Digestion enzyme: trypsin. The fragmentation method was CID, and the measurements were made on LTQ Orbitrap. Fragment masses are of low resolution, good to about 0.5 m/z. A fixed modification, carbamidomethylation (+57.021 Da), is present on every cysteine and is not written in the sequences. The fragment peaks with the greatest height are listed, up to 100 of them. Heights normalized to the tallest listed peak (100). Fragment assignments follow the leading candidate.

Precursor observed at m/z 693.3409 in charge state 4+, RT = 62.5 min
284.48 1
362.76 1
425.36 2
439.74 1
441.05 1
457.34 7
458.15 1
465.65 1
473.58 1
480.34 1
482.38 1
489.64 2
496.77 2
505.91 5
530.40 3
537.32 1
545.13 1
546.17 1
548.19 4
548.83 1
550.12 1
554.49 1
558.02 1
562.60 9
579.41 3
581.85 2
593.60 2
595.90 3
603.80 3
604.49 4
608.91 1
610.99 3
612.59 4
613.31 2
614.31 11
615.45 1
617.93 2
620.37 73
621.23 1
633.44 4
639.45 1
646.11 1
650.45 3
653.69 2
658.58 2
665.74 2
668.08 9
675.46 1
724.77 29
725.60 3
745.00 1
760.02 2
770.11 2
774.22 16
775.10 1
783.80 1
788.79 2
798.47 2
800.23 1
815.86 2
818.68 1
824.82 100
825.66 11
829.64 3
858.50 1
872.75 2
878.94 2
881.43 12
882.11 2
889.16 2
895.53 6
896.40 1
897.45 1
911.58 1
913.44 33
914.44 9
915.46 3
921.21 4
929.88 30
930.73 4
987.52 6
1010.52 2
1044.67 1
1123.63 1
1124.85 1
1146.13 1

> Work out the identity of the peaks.
b9 2+ 457.34
b10 2+ 505.91
b11 2+ 562.60
b12-H2O 2+ 603.80
y16 3+ 620.37
y11 2+ 668.08
y12 2+ 724.77
y13 2+ 774.22
y14 2+ 824.82
y15 2+ 881.43
b9 913.44
b9 M+1 914.44
y16 2+ 929.88

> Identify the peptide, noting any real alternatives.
{"DGLHNM[Oxidation]GGDPITVIDEIRDLLYIGK": "99%"}

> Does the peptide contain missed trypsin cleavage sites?
The count is 1, after R18.

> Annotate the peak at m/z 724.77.
The signal at m/z 724.77 corresponds to y12 2+, namely the last 12 residues (IDEIRDLLYIGK), charge 2+.

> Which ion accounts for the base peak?
The peak at m/z 824.82 belongs to y14 2+, i.e. the last 14 residues (TVIDEIRDLLYIGK), charge 2+.